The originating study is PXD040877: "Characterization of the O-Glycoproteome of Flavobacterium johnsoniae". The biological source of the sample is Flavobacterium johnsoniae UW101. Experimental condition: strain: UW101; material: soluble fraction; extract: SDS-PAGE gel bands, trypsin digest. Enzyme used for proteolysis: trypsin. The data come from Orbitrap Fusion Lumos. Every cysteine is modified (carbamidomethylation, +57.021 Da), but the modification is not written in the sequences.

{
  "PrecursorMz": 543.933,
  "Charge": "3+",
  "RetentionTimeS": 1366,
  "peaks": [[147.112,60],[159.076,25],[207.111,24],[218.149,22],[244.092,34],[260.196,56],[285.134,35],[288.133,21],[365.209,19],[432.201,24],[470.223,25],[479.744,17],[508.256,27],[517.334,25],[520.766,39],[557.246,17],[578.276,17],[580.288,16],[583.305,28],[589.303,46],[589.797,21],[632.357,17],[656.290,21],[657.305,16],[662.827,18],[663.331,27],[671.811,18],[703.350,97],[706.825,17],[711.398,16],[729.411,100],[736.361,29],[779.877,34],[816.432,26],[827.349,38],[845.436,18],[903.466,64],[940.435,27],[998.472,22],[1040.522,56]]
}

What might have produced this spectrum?
ASFFHHSIGGYHAAK (0.99)

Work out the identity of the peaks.
703.350 y7; 903.466 y9; 147.112 y1; 1040.522 y10; 589.303 y5; 520.766 y10 2+; 285.134 internal FH; 779.877 y14 2+; 736.361 y13 2+; 663.331 y12 2+ isotope; 816.432 y8; 159.076 b2; 432.201 internal FFH; 218.149 y2; 288.133 b3-H2O; 662.827 y12 2+; 706.825 b13 2+; 580.288 y11-H2O 2+

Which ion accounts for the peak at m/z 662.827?
m/z: 662.827 | Ion: y12 2+ | Description: the last 12 residues (FHHSIGGYHAAK), charge 2+